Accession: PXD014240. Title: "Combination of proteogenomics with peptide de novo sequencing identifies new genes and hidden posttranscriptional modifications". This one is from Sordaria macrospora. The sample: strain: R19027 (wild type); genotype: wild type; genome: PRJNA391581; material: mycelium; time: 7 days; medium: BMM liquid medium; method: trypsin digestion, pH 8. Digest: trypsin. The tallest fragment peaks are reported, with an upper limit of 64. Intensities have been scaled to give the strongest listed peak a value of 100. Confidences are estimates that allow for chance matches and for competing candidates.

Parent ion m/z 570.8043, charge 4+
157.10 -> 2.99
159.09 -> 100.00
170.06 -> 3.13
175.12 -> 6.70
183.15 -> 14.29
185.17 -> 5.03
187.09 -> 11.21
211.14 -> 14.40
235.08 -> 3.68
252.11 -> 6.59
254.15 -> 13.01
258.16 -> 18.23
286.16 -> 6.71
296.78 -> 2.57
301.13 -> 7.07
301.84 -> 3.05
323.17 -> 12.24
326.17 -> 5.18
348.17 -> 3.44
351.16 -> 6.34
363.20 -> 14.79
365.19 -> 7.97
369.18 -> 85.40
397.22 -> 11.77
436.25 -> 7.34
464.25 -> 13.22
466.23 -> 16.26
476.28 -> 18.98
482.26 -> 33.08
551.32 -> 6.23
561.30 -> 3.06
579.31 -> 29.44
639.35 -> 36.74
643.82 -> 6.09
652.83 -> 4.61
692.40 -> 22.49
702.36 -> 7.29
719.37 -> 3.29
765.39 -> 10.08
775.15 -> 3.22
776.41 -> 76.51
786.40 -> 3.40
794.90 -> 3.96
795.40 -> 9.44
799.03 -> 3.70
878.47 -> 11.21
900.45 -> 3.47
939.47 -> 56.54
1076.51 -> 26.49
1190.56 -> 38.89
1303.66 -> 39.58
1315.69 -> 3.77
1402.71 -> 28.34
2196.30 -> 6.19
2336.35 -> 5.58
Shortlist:
1) IPGVDPLWVLNHYHYLTSR | 99%
Mods: none; Elemental formula: C108H158N28O27; Monoisotopic mass: 2279.1851 Da; Mass error: +1.3 ppm; Share of listed intensity explained: 87%; Bond coverage: 14 of 18; From protein: alpha-glucosidase (SMACR_08406, A0A8S8ZKS2); Taxon: Sordaria macrospora; Residues the ladder does not order: I1-P2, G3-D5, T17-S18
Fragment assignments:
m/z 157.10: int. GV
m/z 159.09: imm(W)
m/z 175.12: y1
m/z 183.15: a2
m/z 211.14: b2
m/z 252.11: int. NH
m/z 254.15: int. PGV
m/z 258.16: int. WV-CO
m/z 286.16: int. WV
m/z 301.13: int. HY
m/z 326.17: int. DPL
m/z 363.20: y3
m/z 365.19: int. LNH
m/z 369.18: int. PGVD
m/z 397.22: int. PLW
m/z 464.25: b5-H2O
m/z 466.23: int. PGVDP
m/z 476.28: y4
m/z 482.26: b5
m/z 551.32: a6
m/z 561.30: b6-H2O
m/z 579.31: b6
m/z 639.35: y5
m/z 643.82: y10-NH3++
m/z 692.40: b7
m/z 776.41: y6
m/z 786.40: y12-NH3++
m/z 794.90: y12++
m/z 878.47: b8
m/z 939.47: y7
m/z 1076.51: y8
m/z 1190.56: y9
m/z 1303.66: y10
m/z 1402.71: y11